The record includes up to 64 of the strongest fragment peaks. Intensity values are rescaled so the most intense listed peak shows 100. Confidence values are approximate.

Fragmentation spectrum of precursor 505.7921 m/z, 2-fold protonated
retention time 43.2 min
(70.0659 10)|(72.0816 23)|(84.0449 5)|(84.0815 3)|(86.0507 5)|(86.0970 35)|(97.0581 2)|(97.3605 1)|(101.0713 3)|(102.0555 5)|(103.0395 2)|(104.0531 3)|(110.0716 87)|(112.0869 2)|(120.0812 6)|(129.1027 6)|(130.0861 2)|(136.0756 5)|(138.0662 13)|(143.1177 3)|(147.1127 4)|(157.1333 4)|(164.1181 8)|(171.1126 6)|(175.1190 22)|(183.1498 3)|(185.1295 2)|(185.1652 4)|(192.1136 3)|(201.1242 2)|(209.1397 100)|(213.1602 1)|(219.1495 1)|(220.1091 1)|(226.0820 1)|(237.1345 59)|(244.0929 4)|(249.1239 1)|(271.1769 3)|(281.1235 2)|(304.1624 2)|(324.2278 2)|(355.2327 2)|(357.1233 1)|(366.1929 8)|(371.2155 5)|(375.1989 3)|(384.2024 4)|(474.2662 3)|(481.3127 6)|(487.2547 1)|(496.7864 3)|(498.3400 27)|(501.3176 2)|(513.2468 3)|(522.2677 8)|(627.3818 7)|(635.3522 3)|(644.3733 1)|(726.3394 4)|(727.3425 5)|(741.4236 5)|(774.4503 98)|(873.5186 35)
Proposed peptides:
  HVFEPIIR (confidence 0.99)
Elemental formula: C48H75N13O11; Calculated mass: 1009.5709 Da; Matched intensity: 79%; Backbone bonds with an ion: 5 of 7; From protein: Sarcosine oxidase, alpha subunit family (Pden_0515, A1AZD3); Protein positions: 142-149; Taxon: Paracoccus denitrificans; Measured neutral mass: 1009.570 Da
Peak identities: 70.07 (immonium P), 72.08 (immonium V), 84.04 (immonium E-H2O), 86.10 (immonium L/I), 102.06 (immonium E), 110.07 (immonium H), 112.09 (immonium R-NH3), 120.08 (immonium F), 175.12 (y(1)), 209.14 (a(2)), 237.13 (b(2)), 271.18 (y(2)-NH3), 324.23 (internal-PII), 366.19 (b(3)-H2O), 384.20 (b(3)), 481.31 (y(4)-NH3), 487.25 (internal-FEPI), 496.79 (parent-H2O^2), 498.34 (y(4)), 513.25 (b(4)), 627.38 (y(5)), 774.45 (y(6)), 873.52 (y(7))

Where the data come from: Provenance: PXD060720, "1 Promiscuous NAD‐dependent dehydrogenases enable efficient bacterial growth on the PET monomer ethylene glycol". Sample source (organism): Paracoccus denitrificans SD1. Experimental condition: material: cells. The proteins underwent trypsin digestion. Mass spectrometer: Orbitrap Exploris 480. Fragmentation method: HCD.